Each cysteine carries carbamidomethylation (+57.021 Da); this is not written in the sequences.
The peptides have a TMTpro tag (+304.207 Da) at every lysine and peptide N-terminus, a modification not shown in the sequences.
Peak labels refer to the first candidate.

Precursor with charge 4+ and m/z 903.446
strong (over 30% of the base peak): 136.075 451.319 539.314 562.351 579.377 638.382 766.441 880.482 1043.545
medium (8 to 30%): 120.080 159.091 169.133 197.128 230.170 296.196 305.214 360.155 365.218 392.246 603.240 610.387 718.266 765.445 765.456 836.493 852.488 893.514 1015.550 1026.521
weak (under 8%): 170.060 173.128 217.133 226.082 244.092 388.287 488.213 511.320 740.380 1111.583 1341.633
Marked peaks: 880.482: b5; 1043.545: b6; 451.319: y1; 638.382: b3; 539.314: b2; 766.441: b4; 579.377: y2; 136.075: imm. Y; 562.351: y2-NH3; 765.456: y3; 197.128: internal PV; 1015.550: a6; 159.091: imm. W; 169.133: internal PV-CO; 360.155: internal DPF; 603.240: internal PFDQD; 392.246: b1; 893.514: y5; 1026.521: b6-NH3; 305.214: whole tag; 610.387: a3; 120.080: imm. F; 836.493: y4; 718.266: internal PFDQDD; 852.488: a5; 296.196: internal PVV; 511.320: a2; 1341.633: y8; 1111.583: y6; 488.213: internal PFDQ; 244.092: internal DQ
Interpretation: SFVQNYPVVSIEDPFDQDDW(diox)GAWQK
Match probability: 90%
Elemental formula: C153[13C]14H238N34[15N]4O51; Calculated monoisotopic mass: 3609.7549 Da; Matched intensity: 91%; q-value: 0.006; From protein: Alpha-enolase (Eno1, P17182); Position in protein: 282-306; Species: Mus musculus

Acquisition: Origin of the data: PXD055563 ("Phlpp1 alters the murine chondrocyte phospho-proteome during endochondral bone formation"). The origin of the sample is Mus musculus. Sample conditions: material: chondrocytes; extract: total protein (unenriched); fraction: 04. For digestion, trypsin was used. The mass spectrometer was Orbitrap Fusion Lumos.